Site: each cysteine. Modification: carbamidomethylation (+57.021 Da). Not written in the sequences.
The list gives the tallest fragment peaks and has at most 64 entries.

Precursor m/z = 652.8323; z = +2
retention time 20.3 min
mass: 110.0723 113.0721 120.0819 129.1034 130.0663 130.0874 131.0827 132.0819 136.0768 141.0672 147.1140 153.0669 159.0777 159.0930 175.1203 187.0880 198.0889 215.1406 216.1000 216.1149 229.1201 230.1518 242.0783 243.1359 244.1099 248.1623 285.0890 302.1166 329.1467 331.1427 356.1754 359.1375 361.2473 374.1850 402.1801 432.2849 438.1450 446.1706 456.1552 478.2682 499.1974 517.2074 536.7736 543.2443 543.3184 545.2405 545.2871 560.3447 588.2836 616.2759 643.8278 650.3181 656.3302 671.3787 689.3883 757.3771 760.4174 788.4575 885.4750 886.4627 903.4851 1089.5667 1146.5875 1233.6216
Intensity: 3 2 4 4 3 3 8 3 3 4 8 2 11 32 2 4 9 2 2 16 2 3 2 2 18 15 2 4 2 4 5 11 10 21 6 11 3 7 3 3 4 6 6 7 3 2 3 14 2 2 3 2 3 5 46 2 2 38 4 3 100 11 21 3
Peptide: ASGWDVEQALTK
Match probability: 99%
Modifications: none
Chemical formula: C57H89N15O20
Bonds covered: 11 of 11
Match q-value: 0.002
Cleavage: one end was not made by the enzyme
Residues the ladder does not order: none
Fragment annotation:
y1-H2O	129.1034
y1-NH3	130.0874
a2	131.0827
b2-H2O	141.0672
y1	147.1140
b2	159.0777
W immonium	159.0930
b3-H2O	198.0889
internal-LT	215.1406
b3	216.1000
internal-GW-CO	216.1149
internal-VE	229.1201
y2-H2O	230.1518
internal-GW	244.1099
y2	248.1623
internal-WD	302.1166
internal-EQA	329.1467
internal-SGW	331.1427
internal-GWD	359.1375
y3	361.2473
a4	374.1850
b4	402.1801
y4	432.2849
internal-SGWD	446.1706
b5-H2O	499.1974
b5	517.2074
y9-NH3 2+	536.7736
y5-NH3	543.3184
y9 2+	545.2871
y5	560.3447
a6	588.2836
b6	616.2759
precursor-H2O 2+	643.8278
y6-H2O	671.3787
y6	689.3883
y7	788.4575
y8-H2O	885.4750
y8-NH3	886.4627
y8	903.4851
y9	1089.5667
y10	1146.5875
y11	1233.6216

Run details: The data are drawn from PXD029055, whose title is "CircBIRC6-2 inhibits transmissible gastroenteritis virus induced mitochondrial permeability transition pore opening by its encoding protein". Species sampled: Sus scrofa domesticus. Sample details: strain: IPEC-J2; material: cells; genotype: overexpression of Flag-BIRC6-236aa; treatment: TGEV infection; dose: 1 MOI; time: 12 h after infection. The proteins underwent trypsin digestion. For these measurements the instrument was Orbitrap Fusion Lumos and fragmentation was done by HCD.